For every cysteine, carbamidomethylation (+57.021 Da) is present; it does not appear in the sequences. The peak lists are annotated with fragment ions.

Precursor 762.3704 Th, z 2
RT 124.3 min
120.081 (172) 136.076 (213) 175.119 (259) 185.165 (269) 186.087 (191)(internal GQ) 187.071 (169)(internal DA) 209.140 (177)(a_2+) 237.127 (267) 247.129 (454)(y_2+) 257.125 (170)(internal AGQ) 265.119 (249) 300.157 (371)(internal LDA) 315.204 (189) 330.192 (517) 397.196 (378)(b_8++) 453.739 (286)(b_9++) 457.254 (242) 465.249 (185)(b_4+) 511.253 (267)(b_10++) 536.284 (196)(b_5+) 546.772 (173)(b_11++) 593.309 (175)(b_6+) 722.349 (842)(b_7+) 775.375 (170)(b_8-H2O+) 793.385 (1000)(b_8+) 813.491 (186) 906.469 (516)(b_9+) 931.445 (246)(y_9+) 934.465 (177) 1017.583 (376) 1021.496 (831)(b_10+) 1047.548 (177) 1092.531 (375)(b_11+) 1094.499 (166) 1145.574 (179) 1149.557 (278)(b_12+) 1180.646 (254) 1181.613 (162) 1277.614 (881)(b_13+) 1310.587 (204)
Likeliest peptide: HVLDAGEALDAGQID (0.99)
Modified residues: none
Monoisotopic mass: 1522.7264 Da
Mass error: -0.1 ppm
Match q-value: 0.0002
Observed mass: 1522.726 Da

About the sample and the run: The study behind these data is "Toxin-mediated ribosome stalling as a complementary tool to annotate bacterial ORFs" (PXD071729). In terms of species, the sample is from Mycobacterium tuberculosis H37Rv. Protease: trypsin. The instrument in this experiment was Orbitrap Eclipse.